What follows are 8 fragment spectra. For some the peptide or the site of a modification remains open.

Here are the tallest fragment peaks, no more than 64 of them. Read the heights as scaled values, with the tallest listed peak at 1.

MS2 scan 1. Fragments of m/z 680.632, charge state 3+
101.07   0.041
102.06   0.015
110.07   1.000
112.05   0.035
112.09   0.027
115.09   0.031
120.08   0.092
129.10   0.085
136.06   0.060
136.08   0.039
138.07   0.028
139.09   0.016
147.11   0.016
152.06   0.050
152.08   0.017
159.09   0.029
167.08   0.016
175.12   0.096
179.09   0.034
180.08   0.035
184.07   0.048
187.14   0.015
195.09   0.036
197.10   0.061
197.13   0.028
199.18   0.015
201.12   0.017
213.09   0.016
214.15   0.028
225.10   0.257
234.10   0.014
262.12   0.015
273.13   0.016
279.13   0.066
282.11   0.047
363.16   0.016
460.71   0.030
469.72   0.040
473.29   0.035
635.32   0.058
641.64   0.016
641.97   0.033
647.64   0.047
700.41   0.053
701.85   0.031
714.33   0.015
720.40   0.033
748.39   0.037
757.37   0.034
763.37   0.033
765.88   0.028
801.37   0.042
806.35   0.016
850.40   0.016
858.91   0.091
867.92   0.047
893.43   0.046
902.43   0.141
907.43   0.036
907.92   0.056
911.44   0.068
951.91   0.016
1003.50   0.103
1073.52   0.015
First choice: HSWQSSRS[+79.9663]PSQQQRPY picked at isotope +1 (60%); or HSWQS[+79.9663]SRSPSQQQRPY picked at isotope +1 (10%); or HSWQSS[+79.9663]RSPSQQQRPY picked at isotope +1 (10%)
Protein match: Chromodomain helicase (crf6-1, V5IRK0) | Residues: 1649-1664
Ion assignments, assuming the first:
279.13 y2
1003.50 y8
907.92 y14^2
225.10 b2
701.85 y12-H3PO4^2
765.88 y13-H3PO4^2
806.35 y13-NH3^2
858.91 y14-H3PO4^2
902.43 y15-H3PO4^2
469.72 b8-H3PO4^2
197.10 a2
647.64 prec-H3PO4^3
101.07 Q immonium
110.07 H immonium
112.09 R-NH3 immonium
136.08 Y immonium
159.09 W immonium

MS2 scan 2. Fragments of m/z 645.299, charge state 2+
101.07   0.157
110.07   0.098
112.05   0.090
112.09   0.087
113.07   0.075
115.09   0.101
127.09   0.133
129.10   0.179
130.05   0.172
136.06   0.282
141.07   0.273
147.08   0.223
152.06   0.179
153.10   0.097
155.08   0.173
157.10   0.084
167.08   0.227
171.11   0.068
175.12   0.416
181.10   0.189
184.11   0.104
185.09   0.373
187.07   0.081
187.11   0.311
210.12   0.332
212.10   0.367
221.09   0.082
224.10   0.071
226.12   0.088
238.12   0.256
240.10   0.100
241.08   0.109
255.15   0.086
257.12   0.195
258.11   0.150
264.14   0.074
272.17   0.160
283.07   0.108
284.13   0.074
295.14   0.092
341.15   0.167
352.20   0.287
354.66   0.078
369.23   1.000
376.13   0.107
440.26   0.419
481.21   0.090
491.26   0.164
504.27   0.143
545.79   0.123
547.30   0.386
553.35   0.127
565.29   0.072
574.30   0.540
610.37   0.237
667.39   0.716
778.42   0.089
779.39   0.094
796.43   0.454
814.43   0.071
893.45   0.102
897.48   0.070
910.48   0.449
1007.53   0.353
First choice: TT[+79.9663]PNEGGLAPPR (95%)
Protein match: Eukaryotic translation initiation factor 2A (NCU06099, Q7S5I8) | Residues: 547-558
Ion assignments:
175.12 y1
272.17 y2
369.23 y3
440.26 y4
610.37 y6
667.39 y7
796.43 y8
910.48 y9
1007.53 y10
504.27 y10^2
283.07 b2
255.15 y2-NH3
352.20 y3-NH3
778.42 y8-H2O
893.45 y9-NH3
545.79 y11-H3PO4^2
185.09 b2-H3PO4
171.11 GL internal
184.11 PN-CO internal
187.07 EG internal
212.10 PN internal
341.15 PNE internal
112.09 R-NH3 immonium

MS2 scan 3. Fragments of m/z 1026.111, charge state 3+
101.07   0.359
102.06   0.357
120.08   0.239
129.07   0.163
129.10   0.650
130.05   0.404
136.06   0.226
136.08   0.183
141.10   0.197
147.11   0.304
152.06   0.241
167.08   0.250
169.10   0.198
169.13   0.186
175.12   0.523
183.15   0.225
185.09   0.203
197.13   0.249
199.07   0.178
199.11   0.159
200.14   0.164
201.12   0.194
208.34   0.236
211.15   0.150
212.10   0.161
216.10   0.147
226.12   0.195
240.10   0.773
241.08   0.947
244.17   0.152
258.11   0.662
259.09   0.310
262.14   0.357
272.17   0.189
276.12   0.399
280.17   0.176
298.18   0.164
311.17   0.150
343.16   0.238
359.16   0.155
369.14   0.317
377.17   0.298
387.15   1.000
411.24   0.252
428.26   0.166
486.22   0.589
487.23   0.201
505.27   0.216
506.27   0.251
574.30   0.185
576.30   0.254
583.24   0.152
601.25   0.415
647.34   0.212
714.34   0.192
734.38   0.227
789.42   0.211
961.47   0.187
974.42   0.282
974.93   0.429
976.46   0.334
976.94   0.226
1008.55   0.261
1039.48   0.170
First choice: S[+79.9663]EQVDLTTIPIS[+79.9663]PEGGNTNGDAAAAKDDK picked at isotope +2 (20%); or SEQVDLTT[+79.9663]IPIS[+79.9663]PEGGNTNGDAAAAKDDK picked at isotope +2 (15%); or S[+79.9663]EQVDLT[+79.9663]TIPISPEGGNTN[+0.9840]GDAAAAKDDK picked at isotope +1 (10%); or SEQVDLT[+79.9663]TIPIS[+79.9663]PEGGNTNGDAAAAKDDK picked at isotope +2 (5%)
Ion assignments, assuming the first:
147.11 y1
262.14 y2
377.17 y3
505.27 y4
576.30 y5
647.34 y6
789.42 y8
961.47 y10
129.10 y1-H2O
359.16 y3-H2O
199.07 b2-H3PO4
101.07 Q immonium
102.06 E immonium
506.27 y4 isotope

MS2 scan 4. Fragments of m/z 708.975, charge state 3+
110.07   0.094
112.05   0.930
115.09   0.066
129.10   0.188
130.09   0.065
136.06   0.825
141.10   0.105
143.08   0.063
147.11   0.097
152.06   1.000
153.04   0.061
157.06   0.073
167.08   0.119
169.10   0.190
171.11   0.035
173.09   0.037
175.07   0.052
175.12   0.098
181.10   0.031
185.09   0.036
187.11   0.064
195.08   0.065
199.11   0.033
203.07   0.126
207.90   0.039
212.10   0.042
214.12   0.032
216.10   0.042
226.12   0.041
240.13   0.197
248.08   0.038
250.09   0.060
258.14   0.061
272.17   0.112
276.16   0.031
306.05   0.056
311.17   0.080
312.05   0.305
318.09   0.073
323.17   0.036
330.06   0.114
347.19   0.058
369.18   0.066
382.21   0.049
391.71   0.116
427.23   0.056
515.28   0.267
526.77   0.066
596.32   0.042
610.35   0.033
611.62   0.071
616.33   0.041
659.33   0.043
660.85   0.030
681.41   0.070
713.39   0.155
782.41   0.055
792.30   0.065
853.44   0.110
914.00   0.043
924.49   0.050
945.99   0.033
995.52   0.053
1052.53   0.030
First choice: SDDSTTNAPAAAAAS[+79.9663]PTPAAEK picked at isotope +1 (95%)
Protein match: PWWP domain-containing protein (crf4-3, Q7SH45) | Residues: 2-23
Ion assignments:
147.11 y1
276.16 y2
347.19 y3
515.28 y5
258.14 y5^2
616.33 y6
713.39 y7
203.07 b2
318.09 b3
792.30 b8
129.10 y1-H2O
130.09 y1-NH3
782.41 y8-H3PO4
391.71 y8-H3PO4^2
853.44 y9-H3PO4
427.23 y9-H3PO4^2
924.49 y10-H3PO4
995.52 y11-H3PO4
175.07 a2
214.12 AAA internal
240.13 APA internal
311.17 APAA internal
369.18 PAAE internal
382.21 PAAAA internal

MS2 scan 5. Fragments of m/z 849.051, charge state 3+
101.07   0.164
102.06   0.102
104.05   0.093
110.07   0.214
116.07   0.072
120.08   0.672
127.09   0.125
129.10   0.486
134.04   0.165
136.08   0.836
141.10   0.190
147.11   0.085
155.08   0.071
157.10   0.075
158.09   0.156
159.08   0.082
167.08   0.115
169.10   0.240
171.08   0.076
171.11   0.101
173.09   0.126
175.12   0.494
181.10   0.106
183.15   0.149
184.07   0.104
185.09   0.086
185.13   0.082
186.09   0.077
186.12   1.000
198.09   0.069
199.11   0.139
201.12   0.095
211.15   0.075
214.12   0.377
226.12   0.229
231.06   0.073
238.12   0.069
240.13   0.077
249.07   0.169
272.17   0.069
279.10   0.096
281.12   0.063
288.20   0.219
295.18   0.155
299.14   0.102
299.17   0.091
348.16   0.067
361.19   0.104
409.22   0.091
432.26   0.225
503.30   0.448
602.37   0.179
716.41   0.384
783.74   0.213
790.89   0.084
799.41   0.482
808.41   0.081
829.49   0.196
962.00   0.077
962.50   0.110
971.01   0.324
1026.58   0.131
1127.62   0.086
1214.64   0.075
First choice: NVFSSNHGGNSMSTGS[+79.9663]ALNVAGSIR picked at isotope +1 (90%)
Protein match: non-specific serine/threonine protein kinase (stk-50, Q7RVX6) | Residues: 91-115
Ion assignments:
175.12 y1
288.20 y2
432.26 y4
503.30 y5
602.37 y6
716.41 y7
829.49 y8
214.12 b2
361.19 b3
158.09 y1-NH3
1026.58 y11-H3PO4
1127.62 y12-H3PO4
186.12 a2
159.08 TG internal
171.11 VA internal
185.13 AL internal
201.12 SI internal
104.05 M immonium
110.07 H immonium
120.08 F immonium

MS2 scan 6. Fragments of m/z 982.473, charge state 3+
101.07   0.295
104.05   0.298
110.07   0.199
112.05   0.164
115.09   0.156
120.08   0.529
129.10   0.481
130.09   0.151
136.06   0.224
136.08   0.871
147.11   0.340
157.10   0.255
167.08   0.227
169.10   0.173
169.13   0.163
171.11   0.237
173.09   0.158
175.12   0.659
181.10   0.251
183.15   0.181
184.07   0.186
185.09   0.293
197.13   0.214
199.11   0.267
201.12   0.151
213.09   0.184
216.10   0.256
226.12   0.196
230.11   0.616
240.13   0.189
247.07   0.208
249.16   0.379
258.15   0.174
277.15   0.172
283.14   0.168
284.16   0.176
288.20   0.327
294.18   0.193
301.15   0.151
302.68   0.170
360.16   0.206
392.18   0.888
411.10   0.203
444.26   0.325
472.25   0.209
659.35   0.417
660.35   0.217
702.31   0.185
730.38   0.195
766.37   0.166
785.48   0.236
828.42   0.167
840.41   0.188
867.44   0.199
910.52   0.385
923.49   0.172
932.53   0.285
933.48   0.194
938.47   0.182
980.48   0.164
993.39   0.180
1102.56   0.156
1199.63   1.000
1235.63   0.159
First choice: LGTDT[+79.9663]PPVRPVSAYSLTESYAPGAGTTR picked at isotope +1 (35%); or SDRIPGVDFS[+79.9663]TSPVATPTVATGAQTDFK (20%); or LGT[+79.9663]DTPPVRPVSAYSLTESYAPGAGTTR picked at isotope +1 (5%); or LGTDTPPVRPVSAYSLT[+79.9663]ESYAPGAGTTR picked at isotope +1 (5%)
Ion assignments, assuming the first:
175.12 y1
659.35 y7
730.38 y8
980.48 y10
171.11 b2
136.08 Y immonium

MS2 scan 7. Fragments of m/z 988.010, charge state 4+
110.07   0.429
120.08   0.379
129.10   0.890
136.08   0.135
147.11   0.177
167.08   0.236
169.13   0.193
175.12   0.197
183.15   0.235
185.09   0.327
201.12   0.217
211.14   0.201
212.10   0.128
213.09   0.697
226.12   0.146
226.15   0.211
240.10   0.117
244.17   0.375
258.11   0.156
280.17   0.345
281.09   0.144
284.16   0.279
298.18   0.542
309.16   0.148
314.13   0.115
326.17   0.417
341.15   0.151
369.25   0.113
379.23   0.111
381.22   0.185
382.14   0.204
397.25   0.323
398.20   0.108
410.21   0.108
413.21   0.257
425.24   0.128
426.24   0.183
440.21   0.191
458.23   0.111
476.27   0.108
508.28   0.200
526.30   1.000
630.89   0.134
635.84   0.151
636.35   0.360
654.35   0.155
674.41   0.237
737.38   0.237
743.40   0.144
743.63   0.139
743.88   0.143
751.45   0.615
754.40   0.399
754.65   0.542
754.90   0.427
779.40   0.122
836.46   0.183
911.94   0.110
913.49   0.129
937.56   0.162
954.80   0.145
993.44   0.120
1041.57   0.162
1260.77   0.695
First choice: SLT[+79.9663]PSIN[+0.9840]EEQETPDIVPSIVEQTVPILSVPKPPGQK picked at isotope +1 (25%); or SLT[+79.9663]PSINEEQETPDIVPSIVEQTVPILSVPKPPGQK picked at isotope +2 (15%); or SLT[+79.9663]PSINEEQ[+0.9840]ETPDIVPSIVEQTVPILSVPKPPGQK picked at isotope +1 (5%); or SLT[+79.9663]PSINEEQETPDIVPSIVEQ[+0.9840]TVPILSVPKPPGQK picked at isotope +1 (5%)
Ion assignments, assuming the first:
147.11 y1
526.30 y5
751.45 y7
937.56 y9
1260.77 y12
630.89 y12^2
201.12 b2
382.14 b3
129.10 y1-H2O
284.16 b3-H3PO4
280.17 PSI-H2O internal
298.18 PSI internal
314.13 TPD internal
326.17 PDI internal
397.25 IVPS internal
425.24 PDIV internal
458.23 VEQT internal
654.35 PSIVEQ internal

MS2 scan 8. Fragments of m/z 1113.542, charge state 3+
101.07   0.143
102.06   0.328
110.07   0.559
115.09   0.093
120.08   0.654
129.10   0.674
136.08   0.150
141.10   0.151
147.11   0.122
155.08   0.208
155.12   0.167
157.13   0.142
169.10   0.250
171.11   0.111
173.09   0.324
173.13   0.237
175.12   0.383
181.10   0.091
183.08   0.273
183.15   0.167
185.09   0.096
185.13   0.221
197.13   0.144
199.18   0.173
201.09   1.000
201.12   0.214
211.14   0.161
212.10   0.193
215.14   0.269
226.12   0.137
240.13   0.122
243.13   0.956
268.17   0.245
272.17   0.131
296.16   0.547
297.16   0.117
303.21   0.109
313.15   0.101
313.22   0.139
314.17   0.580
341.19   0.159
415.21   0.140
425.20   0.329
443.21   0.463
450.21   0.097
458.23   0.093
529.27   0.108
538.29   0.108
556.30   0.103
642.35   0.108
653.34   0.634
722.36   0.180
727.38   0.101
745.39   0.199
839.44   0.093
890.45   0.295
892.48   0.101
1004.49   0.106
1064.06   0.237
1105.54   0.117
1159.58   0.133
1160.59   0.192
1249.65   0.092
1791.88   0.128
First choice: EALEIADASALLLHPNQFSITNPAS[+79.9663]PGGTHGK picked at isotope +2 (90%)
Protein match: Nif-specific regulatory protein (NCU01599, F5HHR7) | Residues: 193-224
Ion assignments:
147.11 y1
341.19 y3
653.34 y7
201.09 b2
314.17 b3
443.21 b4
556.30 b5
129.10 y1-H2O
722.36 y8-H3PO4
890.45 y10-H3PO4
1004.49 y11-H3PO4
1105.54 y12-H3PO4
1791.88 y18-H3PO4
183.08 b2-H2O
296.16 b3-H2O
425.20 b4-H2O
538.29 b5-H2O
102.06 a1
173.09 a2
141.10 PA-CO internal
155.08 PG internal
157.13 AL-CO internal
169.10 PA internal
173.13 SI-CO internal
185.13 AL internal
197.13 IT-H2O internal
201.12 SI internal
212.10 PN internal
215.14 IT internal
243.13 LE internal
313.15 TNP internal
101.07 Q immonium
110.07 H immonium
120.08 F immonium

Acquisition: Species sampled: Neurospora crassa. The proteins were cleaved with trypsin. The instrument used was Q Exactive.